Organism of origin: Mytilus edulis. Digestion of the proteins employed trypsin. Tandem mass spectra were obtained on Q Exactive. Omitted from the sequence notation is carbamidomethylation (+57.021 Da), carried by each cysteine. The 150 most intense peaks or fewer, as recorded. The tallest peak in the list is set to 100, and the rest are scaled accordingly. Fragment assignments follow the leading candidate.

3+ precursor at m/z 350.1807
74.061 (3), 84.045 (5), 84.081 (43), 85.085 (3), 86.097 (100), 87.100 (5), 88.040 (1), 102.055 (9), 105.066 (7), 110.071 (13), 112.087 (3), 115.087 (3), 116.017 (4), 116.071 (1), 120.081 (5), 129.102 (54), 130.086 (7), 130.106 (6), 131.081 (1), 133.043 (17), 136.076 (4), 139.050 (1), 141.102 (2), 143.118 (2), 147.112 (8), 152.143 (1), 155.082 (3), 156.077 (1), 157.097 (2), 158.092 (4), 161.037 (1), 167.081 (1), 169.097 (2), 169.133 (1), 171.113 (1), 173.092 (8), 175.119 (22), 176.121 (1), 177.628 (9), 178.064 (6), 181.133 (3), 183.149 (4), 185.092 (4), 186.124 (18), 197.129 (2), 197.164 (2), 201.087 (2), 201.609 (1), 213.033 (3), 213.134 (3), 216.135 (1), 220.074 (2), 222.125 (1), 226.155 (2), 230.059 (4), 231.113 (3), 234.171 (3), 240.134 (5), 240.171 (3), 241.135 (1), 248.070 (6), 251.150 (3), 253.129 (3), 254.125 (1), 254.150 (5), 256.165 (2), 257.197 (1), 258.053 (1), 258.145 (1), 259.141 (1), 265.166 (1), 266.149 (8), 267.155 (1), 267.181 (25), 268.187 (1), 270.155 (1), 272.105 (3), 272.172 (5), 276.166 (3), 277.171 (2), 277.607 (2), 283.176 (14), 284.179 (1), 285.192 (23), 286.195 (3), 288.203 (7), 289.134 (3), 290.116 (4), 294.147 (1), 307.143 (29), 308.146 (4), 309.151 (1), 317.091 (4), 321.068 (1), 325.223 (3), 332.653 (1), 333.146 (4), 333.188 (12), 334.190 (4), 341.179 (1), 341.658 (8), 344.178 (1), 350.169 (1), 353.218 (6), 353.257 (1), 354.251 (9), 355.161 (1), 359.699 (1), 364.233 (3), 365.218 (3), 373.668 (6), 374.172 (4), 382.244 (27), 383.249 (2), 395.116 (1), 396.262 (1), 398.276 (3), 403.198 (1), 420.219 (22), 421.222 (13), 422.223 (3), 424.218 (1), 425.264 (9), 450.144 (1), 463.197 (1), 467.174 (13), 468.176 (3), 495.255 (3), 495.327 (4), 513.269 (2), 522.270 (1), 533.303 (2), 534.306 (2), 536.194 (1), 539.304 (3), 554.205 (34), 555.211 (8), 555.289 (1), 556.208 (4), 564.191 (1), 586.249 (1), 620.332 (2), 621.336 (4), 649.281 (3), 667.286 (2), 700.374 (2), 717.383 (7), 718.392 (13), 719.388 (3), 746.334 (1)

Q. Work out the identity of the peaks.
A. 74.061 is y1^2; 84.081 is Imm-K-NH3; 85.085 is Imm-K-NH3 isotope; 86.097 is Imm-L/I; 87.100 is Imm-L/I isotope; 129.102 is y1-H2O; 130.086 is y1-NH3; 130.106 is y1-H2O isotope; 133.043 is Imm-C(cam); 147.112 is y1; 169.097 is b2-NH3; 169.133 is internal VP-CO; 186.124 is b2; 197.129 is internal VP; 220.074 is internal SC-CO; 230.059 is internal SC-H2O; 248.070 is internal SC; 257.197 is a3; 267.181 is b3-H2O; 268.187 is b3-H2O isotope; 277.607 is y4^2; 285.192 is b3; 286.195 is b3 isotope; 289.134 is y2-H2O; 290.116 is y2-NH3; 307.143 is y2; 308.146 is y2 isotope; 309.151 is y2 2nd isotope; 321.068 is internal CC; 325.223 is internal KVP; 344.178 is precursor-H2O^3; 354.251 is a4; 364.233 is b4-H2O; 365.218 is b4-NH3; 373.668 is y6-H2O^2; 374.172 is y6-H2O^2 isotope; 382.244 is b4; 383.249 is b4 isotope; 450.144 is y3-NH3; 467.174 is y3; 468.176 is y3 isotope; 495.327 is b5; 536.194 is y4-H2O; 554.205 is y4; 555.211 is y4 isotope; 649.281 is y5-H2O; 667.286 is y5; 746.334 is y6-H2O

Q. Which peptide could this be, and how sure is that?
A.
  GKVPLSCCK (confident)
Another precursor seems to contribute: AEKPSLSGTR (3+), giving 175.119 is y1; 201.087 is b2; 276.166 is y2; 333.188 is y3; 420.219 is y4; 513.269 is b5; 533.303 is y5; 620.332 is y6; 717.383 is y7